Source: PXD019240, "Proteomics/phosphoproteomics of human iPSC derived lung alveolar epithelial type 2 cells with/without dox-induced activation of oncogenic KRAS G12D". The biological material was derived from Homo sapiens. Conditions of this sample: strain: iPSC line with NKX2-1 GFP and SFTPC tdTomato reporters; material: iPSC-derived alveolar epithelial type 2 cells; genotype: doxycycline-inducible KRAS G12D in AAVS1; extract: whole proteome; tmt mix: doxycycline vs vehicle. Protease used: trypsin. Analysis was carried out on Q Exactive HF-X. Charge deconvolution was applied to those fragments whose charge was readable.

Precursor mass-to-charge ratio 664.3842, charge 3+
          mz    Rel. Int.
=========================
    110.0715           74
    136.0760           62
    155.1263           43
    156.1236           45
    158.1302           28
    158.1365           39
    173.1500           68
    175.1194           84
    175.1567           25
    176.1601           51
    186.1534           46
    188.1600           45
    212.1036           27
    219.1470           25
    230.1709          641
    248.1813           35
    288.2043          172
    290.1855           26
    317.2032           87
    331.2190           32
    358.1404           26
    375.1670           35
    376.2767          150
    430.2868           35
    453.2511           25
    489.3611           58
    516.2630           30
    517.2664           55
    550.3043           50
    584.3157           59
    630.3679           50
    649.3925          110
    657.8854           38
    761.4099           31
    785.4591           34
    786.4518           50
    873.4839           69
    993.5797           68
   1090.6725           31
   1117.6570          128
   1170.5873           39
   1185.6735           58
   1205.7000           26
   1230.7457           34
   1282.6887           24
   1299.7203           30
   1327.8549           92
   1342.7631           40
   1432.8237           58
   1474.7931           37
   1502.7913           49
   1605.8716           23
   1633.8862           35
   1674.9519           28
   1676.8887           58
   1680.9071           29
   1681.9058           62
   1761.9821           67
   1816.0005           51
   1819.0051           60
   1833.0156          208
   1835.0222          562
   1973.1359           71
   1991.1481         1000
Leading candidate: [TMT6plex]-SLEAMK[TMT6plex]SHC[Carbamidomethyl]LK[TMT6plex] 99%
PTMs: a TMT 6/10/11-plex tag on the N-terminus, a TMT 6/10/11-plex tag on K6, carbamidomethylation on C9 and a TMT 6/10/11-plex tag on K11
Explained intensity: 47%
Backbone bonds with an ion: 10 of 10
Protein: ADP-ribose glycohydrolase OARD1 (OARD1, Q9Y530)
Location: 99-109
Observed mass: 1990.131 Da
Matched peaks: {"Imm-H": 110.0715, "cleaved tag": 230.1709, "b1": 317.2032, "y1": 376.2767, "b2": 430.2868, "y2": 489.3611, "b4": 630.3679, "y3": 649.3925, "b5": 761.4099, "y4": 786.4518, "y5": 873.4839, "b7": 1205.7000, "y6": 1230.7457, "b8": 1342.7631, "y8": 1432.8237, "a9": 1474.7931, "b9": 1502.7913, "y10": 1674.9519, "parent": 1991.1481}